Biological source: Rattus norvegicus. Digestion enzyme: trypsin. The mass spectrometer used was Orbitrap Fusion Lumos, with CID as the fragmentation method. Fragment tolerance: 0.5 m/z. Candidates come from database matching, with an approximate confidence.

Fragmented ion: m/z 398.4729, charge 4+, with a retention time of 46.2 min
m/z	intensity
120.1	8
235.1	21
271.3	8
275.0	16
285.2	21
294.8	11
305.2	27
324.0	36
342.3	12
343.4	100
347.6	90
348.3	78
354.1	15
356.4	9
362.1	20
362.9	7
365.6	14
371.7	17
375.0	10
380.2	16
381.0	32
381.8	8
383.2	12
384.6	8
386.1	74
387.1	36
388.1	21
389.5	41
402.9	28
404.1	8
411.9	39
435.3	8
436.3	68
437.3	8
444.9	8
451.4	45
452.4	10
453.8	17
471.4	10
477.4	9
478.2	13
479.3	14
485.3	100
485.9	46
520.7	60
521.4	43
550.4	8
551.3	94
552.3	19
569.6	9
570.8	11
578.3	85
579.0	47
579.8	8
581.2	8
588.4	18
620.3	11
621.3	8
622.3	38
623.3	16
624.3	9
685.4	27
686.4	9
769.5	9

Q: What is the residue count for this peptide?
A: Its length is 8 residues.

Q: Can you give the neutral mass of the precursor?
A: 1589.862 Da [(m/z − 1.00728) × 4].

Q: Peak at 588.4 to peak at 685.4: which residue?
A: Gap: 97.0 | Match: proline (P) | Residue mass: 97.1

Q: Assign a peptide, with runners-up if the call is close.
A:
* (+304.21)-MDAFHPHK(+304.21) (99%)

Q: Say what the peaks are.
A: {"120.1": "imm(F)", "294.8": "y_2(2+)", "324.0": "y_5(3+)", "343.4": "y_3(2+)", "347.6": "y_6(3+)", "381.0": "b_7(3+)", "386.1": "y_7(3+)", "411.9": "y_4(2+)", "436.3": "b_1", "437.3": "b_1 isotope", "444.9": "b_5-18(2+)", "451.4": "y_1", "452.4": "y_1 isotope", "453.8": "b_5(2+)", "485.3": "y_5(2+)", "520.7": "y_6(2+)", "551.3": "b_2", "552.3": "b_2 isotope", "570.8": "b_7(2+)", "578.3": "y_7(2+)", "588.4": "y_2", "622.3": "b_3", "623.3": "b_3 isotope", "685.4": "y_3", "686.4": "y_3 isotope", "769.5": "b_4"}

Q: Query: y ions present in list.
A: y1, y2, y3, y4, y5, y6 and y7.

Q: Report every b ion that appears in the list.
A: b1, b2, b3, b4, b5 and b7.

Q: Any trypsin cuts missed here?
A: No, none.